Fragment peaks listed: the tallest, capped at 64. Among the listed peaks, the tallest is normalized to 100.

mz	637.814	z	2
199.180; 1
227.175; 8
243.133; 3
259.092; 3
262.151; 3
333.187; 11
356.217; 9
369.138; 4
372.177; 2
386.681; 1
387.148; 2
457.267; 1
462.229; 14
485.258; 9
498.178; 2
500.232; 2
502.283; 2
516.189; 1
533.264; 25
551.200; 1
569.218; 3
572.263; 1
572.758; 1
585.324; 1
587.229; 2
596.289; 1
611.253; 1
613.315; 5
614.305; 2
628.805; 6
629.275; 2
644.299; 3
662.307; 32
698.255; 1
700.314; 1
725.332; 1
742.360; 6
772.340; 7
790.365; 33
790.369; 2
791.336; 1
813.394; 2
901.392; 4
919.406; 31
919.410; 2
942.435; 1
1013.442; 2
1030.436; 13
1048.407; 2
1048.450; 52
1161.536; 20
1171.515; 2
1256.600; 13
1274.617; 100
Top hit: LLEEQEAEASR
Assignment confidence: 0.99
Mods: none
Formula: C52H87N15O22
Bond coverage: 9 of 10
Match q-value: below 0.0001
Protein's organism: Akkermansia muciniphila
Order taken from the database: S10-R11
Peak annotations: 199.180 a2; 227.175 b2; 243.133 int. LE; 259.092 int. EE; 262.151 y2; 333.187 y3; 356.217 b3; 369.138 int. EEQ-H2O; 372.177 int. LEE; 386.681 y7-H2O++; 387.148 int. EEQ; 457.267 a4; 462.229 y4; 485.258 b4; 500.232 int. LEEQ; 516.189 int. EEQE; 533.264 y5; 572.263 y10-H2O++; 572.758 y10-NH3++; 585.324 a5; 596.289 b5-NH3; 613.315 b5; 628.805 parent-H2O++; 644.299 y6-H2O; 662.307 y6; 725.332 b6-NH3; 742.360 b6; 790.369 y7; 813.394 b7; 901.392 y8-H2O; 919.410 y8; 942.435 b8; 1030.436 y9-H2O; 1048.450 y9; 1161.536 y10; 1274.617 parent

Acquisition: Biological source: Akkermansia muciniphila ATCC BAA-835. Sample details: strain: ATCC BAA-835; treatment: monoculture; medium: BHI base medium; material: cell pellet; time: 24 h. Protein cleavage by trypsin. The peptides were measured on timsTOF Pro.